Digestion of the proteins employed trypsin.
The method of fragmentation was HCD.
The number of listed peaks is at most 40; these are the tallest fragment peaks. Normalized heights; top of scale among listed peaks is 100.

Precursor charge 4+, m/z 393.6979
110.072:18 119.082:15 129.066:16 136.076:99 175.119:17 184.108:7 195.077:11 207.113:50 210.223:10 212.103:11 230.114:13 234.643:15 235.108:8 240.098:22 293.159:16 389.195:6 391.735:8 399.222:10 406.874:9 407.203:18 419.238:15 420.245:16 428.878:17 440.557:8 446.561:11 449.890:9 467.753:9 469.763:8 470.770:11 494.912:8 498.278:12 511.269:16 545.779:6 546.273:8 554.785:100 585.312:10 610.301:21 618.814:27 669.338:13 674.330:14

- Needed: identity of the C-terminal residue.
  R = arginine.

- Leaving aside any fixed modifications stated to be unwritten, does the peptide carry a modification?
  No.

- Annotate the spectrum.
  110.072 imm H; 136.076 imm Y; 175.119 y(1); 207.113 a(2); 212.103 internal-TQ-H2O; 230.114 internal-TQ; 234.643 y(3)²⁺; 235.108 b(2); 389.195 p-H2O⁴⁺; 399.222 y(6)²⁺; 446.561 y(11)³⁺; 467.753 y(7)²⁺; 511.269 y(8)²⁺; 545.779 y(9)-H2O²⁺; 546.273 y(9)-NH3²⁺; 554.785 y(9)²⁺; 610.301 y(10)-NH3²⁺; 618.814 y(10)²⁺; 669.338 y(11)²⁺

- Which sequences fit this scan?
  AYTQSSHLSEHRR
Conf.: secure, 99%

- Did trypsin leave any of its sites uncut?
  1 left uncut: after R12.